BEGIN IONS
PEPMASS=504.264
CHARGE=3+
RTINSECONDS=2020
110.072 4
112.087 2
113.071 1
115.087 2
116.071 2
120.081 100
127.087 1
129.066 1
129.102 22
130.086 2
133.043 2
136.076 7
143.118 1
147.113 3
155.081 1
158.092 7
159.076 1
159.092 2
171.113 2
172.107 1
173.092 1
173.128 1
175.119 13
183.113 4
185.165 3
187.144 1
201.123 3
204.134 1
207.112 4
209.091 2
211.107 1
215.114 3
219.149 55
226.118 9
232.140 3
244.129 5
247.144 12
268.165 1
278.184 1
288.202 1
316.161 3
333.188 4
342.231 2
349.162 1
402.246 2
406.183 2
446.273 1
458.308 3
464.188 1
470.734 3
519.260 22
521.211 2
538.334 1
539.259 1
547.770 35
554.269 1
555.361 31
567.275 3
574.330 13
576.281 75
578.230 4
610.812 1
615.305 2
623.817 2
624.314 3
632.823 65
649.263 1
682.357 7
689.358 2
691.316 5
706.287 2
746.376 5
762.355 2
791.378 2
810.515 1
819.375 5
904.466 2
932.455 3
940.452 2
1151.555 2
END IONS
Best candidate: FVIGGPH[Carbamidomethyl]GDAGLTGR
Confidence: 90%
Modified residues: carbamidomethylation on H7
Chemical formula: C66H103N21O20
Theoretical neutral mass: 1509.7688 Da
Bonds covered: 13 of 14
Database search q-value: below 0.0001
Protein match: S-adenosylmethionine synthase (PHATRDRAFT_bd913, B7S466)
Neutral mass: 1509.770 Da
Stretches of unproven order: A10-G11
Fragment ions:
110.072  immonium H
112.087  immonium R-NH3
120.081  immonium F
127.087  GP-CO internal
129.066  AG internal
143.118  IG-CO internal
155.081  GP internal
158.092  y1-NH3
159.076  TG internal
171.113  IG internal
175.119  y1
215.114  y2-NH3
219.149  a2
232.140  y2
247.144  b2
316.161  y3-NH3
333.188  y3
349.162  GPH[Carbamidomethyl] internal
406.183  GGPH[Carbamidomethyl] internal
446.273  y4
464.188  PH[Carbamidomethyl]GD internal
470.734  y9(2+)
519.260  y10(2+)
539.259  y11-NH3(2+)
547.770  y11(2+)
567.275  y12-H2O(2+)
574.330  y6
576.281  y12(2+)
623.817  y13-H2O(2+)
624.314  y13-NH3(2+)
632.823  y13(2+)
682.357  y14(2+)
689.358  y7
746.376  y8
940.452  y9
1151.555  y12

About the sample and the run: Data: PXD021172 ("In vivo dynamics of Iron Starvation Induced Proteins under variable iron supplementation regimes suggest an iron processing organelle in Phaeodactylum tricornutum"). Taxon: Phaeodactylum tricornutum. Conditions of this sample: material: cells. Protease used: trypsin. Instrument of acquisition: Q Exactive Plus.